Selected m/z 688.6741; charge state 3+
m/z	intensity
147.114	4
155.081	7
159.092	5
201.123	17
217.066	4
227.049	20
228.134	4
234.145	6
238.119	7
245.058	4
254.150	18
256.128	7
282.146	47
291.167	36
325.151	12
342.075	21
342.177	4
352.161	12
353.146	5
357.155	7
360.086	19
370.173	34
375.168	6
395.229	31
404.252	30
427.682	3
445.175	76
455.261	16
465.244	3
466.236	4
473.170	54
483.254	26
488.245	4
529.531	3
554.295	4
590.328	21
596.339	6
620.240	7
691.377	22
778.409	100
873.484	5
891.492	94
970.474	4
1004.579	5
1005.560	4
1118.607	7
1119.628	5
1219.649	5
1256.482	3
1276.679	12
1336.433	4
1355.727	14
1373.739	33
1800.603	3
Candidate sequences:
1) C[Pyro-carbamidomethyl]TDIFAPGTNILSTWIGSK (fair)
Peaks accounted for:
* 147.114 = y1
* 155.081 = internal PG
* 159.092 = imm W
* 201.123 = internal LS
* 217.066 = a2
* 227.049 = b2-H2O
* 228.134 = internal NI
* 234.145 = y2
* 238.119 = internal PGT-H2O
* 245.058 = b2
* 256.128 = internal PGT
* 291.167 = y3
* 342.075 = b3-H2O
* 357.155 = internal STW-H2O
* 360.086 = b3
* 370.173 = internal PGTN
* 375.168 = internal STW
* 404.252 = y4
* 445.175 = a4
* 473.170 = b4
* 483.254 = internal PGTNI
* 590.328 = y5
* 596.339 = internal PGTNIL
* 620.240 = b5
* 691.377 = y6
* 778.409 = y7
* 873.484 = y8-H2O
* 891.492 = y8
* 1004.579 = y9
* 1118.607 = y10
* 1276.679 = y12
* 1355.727 = y13-H2O
* 1373.739 = y13

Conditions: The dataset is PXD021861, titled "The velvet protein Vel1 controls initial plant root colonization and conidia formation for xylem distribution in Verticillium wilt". The sample material stems from Verticillium dahliae JR2. The sample: strain: JR2; material: mycelium; medium: potato dextrose medium; time: 72 h growth; extract: GFP-Trap affinity pull-down. Digested with trypsin. Recorded on Q Exactive HF. Where isotope peaks gave a fragment's charge, it was converted to its singly charged m/z.